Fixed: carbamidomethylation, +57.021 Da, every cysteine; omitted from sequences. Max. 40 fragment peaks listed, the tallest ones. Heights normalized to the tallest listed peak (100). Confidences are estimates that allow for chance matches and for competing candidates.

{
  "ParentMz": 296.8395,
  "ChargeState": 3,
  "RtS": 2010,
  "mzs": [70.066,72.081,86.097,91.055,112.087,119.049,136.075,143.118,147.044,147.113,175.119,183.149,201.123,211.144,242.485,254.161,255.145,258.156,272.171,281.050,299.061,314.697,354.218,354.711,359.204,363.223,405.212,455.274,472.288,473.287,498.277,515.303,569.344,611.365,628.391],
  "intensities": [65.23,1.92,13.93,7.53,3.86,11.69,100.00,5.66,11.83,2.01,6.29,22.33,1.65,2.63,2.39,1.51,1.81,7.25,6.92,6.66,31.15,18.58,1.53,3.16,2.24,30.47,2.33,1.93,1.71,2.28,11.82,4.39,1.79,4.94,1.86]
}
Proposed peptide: YPISRPR, probability 0.99
Modifications: none; Chemical formula: C40H65N13O10; Theoretical neutral mass: 887.4977 Da; Explained intensity: 78%; Bonds covered: 5 of 6; From protein: Hyaluronan and proteoglycan link protein 1 (HAPLN1, P10915); Location: 316-322; Protein's organism: Homo sapiens; Order taken from the database: S4-R5
Peak assignments: 70.066 -> P immonium; 86.097 -> L/I immonium; 112.087 -> R-NH3 immonium; 136.075 -> Y immonium; 175.119 -> y1; 183.149 -> int(PI-CO); 201.123 -> int(IS); 211.144 -> int(PI); 242.485 -> y6(3+); 254.161 -> y2-H2O; 255.145 -> y2-NH3; 258.156 -> y4(2+); 272.171 -> y2; 314.697 -> y5(2+); 354.218 -> y6-H2O(2+); 354.711 -> y6-NH3(2+); 363.223 -> y6(2+); 498.277 -> y4-NH3; 515.303 -> y4; 611.365 -> y5-NH3; 628.391 -> y5

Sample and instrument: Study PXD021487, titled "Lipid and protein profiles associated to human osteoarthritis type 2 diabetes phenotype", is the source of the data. Biological source: Homo sapiens. Proteins were digested with trypsin. Spectra were recorded on Q Exactive using HCD fragmentation.